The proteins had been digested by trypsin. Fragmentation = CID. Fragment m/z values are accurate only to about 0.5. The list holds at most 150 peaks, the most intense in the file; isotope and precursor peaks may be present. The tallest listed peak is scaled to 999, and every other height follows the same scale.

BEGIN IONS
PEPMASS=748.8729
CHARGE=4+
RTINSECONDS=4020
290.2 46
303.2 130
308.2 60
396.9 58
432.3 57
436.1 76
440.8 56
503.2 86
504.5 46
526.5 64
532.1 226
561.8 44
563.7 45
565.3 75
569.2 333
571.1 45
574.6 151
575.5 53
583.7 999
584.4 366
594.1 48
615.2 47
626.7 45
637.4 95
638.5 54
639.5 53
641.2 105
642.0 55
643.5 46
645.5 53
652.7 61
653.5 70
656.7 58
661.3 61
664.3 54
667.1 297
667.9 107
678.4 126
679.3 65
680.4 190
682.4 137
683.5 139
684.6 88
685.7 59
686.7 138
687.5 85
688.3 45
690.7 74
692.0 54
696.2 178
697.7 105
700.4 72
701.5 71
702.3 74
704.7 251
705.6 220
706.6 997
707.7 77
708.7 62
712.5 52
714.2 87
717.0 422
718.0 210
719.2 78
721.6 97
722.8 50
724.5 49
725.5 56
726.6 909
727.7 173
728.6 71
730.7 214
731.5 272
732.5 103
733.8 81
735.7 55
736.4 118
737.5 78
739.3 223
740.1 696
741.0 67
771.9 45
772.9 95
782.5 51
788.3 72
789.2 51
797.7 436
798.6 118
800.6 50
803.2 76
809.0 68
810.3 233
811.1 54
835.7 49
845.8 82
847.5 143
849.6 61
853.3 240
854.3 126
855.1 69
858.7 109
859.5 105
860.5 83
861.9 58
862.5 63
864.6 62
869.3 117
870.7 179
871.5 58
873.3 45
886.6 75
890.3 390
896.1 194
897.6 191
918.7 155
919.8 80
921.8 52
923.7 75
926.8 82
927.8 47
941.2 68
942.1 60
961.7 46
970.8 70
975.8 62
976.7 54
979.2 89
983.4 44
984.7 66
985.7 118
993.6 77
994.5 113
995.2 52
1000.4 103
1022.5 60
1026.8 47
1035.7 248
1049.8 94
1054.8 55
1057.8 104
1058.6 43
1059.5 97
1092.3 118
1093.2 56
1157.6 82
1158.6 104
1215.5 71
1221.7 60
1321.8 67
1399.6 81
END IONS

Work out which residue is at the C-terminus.
Arginine, i.e. R.

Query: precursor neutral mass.
2991.462 Da [(m/z − 1.00728) × 4].

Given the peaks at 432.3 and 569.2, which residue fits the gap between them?
Delta = 136.9; match: histidine (H) (residue mass 137.1).

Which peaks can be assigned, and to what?
740.1 = b(13)-H2O++ or y(12)-H2O++; 797.7 = y(13)++; 569.2 = y(4)+; 1035.7 = b(18)++; 810.3 = y(6)+ or y(20)+++; 896.1 = y(22)+++; 680.4 = y(11)++; 918.7 = y(15)++; 682.4 = y(5)+; 303.2 = y(2)+; 678.4 = b(6)+; 1092.3 = b(19)++; 994.5 = b(9)+; 1057.8 = y(17)++; 1000.4 = y(16)++; 1157.6 = b(10)+; 1399.6 = b(12)+; 436.1 = b(4)+; 565.3 = b(5)+; 679.3 = b(6)+ isotope; 308.2 = b(3)+; 432.3 = y(3)+

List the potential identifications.
GLHQEISNDYLEPHHDALIQLHEQR (99%)

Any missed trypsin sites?
None.

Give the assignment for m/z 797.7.
The peak at m/z 797.7 is the ion y(13)++, which here means the last 13 residues (PHHDALIQLHEQR), charge 2+.

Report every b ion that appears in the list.
b3, b4, b5, b6, b9, b10, b12, b18 and b19.